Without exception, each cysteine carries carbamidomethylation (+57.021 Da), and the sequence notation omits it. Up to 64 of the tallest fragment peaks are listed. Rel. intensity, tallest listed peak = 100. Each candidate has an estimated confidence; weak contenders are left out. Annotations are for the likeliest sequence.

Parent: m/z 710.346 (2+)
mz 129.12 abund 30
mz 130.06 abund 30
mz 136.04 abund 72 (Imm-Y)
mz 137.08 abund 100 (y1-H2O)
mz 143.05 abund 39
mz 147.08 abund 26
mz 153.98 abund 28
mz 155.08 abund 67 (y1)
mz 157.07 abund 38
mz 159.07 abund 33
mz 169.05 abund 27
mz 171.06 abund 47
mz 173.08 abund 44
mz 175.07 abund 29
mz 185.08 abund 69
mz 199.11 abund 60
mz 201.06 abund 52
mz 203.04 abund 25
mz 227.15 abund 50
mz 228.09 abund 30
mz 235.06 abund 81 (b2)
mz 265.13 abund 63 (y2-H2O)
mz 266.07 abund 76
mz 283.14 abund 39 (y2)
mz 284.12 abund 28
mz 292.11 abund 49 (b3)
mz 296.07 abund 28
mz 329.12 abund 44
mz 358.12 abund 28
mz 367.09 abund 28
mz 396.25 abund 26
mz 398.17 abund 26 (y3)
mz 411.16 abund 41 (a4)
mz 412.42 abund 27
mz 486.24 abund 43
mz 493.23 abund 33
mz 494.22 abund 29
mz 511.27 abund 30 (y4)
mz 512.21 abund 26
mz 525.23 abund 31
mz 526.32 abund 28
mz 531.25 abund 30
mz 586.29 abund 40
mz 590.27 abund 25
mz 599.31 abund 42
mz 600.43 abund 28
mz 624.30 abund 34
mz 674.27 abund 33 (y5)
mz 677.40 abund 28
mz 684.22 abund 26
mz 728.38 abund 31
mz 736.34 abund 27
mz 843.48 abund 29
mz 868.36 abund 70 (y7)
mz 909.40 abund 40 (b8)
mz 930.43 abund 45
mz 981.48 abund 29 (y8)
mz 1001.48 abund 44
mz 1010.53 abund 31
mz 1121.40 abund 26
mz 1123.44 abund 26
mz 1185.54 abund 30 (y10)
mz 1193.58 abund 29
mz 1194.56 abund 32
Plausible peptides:
1. SM(ox)GFIGHYLDQK(+8): secure
Modified residues: oxidation on M2 and a heavy SILAC label on K12
Formula: C57[13C]6H94N14[15N]2O19S
Bonds covered: 9 of 11
Species: Homo sapiens
Observed mass: 1418.677 Da
Order not shown by the fragments: S1-M2, G6-H7

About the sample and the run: The sample is from Homo sapiens. MS instrument: Orbitrap Fusion. Fragment masses are of low resolution, good to about 0.5 m/z.